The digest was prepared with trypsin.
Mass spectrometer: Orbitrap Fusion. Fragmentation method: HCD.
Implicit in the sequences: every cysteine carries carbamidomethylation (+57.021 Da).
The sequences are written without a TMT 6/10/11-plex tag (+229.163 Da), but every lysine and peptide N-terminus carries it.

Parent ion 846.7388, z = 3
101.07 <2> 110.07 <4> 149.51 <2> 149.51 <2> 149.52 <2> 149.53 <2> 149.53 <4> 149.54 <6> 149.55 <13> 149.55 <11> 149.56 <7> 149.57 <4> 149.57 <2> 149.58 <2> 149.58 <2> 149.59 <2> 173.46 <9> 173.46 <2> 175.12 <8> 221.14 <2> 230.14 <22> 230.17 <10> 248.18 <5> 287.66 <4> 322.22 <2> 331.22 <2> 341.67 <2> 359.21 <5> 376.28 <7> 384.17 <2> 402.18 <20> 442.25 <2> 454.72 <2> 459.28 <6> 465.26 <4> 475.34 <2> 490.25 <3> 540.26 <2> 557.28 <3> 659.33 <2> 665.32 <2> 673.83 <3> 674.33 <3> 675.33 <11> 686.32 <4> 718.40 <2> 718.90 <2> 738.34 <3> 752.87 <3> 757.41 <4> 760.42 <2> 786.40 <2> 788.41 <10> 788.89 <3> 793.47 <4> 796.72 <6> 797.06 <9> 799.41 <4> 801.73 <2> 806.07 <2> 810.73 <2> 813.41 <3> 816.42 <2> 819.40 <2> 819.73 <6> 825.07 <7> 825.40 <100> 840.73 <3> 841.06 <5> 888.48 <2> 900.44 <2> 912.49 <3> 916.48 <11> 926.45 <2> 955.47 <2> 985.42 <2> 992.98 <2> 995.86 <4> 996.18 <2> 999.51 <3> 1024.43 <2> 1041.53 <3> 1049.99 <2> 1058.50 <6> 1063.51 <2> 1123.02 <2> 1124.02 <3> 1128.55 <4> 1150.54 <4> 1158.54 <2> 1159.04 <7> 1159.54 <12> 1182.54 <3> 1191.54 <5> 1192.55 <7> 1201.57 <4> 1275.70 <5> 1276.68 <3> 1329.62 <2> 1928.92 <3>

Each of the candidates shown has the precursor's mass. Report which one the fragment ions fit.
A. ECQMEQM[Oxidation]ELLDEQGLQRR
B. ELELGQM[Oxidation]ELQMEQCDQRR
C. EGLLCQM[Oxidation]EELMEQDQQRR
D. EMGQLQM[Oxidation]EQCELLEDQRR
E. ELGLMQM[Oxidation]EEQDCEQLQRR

The answer is D. The counts of b and y ions that match are 7 for A, 7 for B, 6 for C, 17 for D and 6 for E.

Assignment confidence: high, 99%
Assigned peaks: 175.12 [y1 +R]; 331.22 [y2 +R]; 459.28 [y3 +Q]; 230.14 [y3^2]; 287.66 [y4^2 +D]; 816.42 [y6 +LE]; 465.26 [y7^2 +L]; 673.83 [y10^2 +QCE]; 738.34 [y11^2 +E]; 359.21 [b1 +E]; 490.25 [b2 +M]; 675.33 [b4 +GQ]; 788.41 [b5 +L]; 916.48 [b6 +Q]; 1063.51 [b7 +M[Oxidation]]; 1192.55 [b8 +E]; 1182.54 [b17^2]; 442.25 [y3-NH3]; 557.28 [y4-NH3]; 686.32 [y5-NH3]; 799.41 [y6-NH3]; 912.49 [y7-NH3]; 1041.53 [y8-NH3]; 1201.57 [y9-NH3]; 1329.62 [y10-NH3]; 665.32 [y10-NH3^2]; 999.51 [b7-CH4SO]; 1128.55 [b8-CH4SO]; 760.42 [a5]; 888.48 [a6]; 825.40 [precursor-CH4SO^3]; 840.73 [precursor-H2O^3]; 841.06 [precursor-NH3^3]; 101.07 [Q immonium]; 230.17 [intact tag]; 674.33 [y10^2 M+1]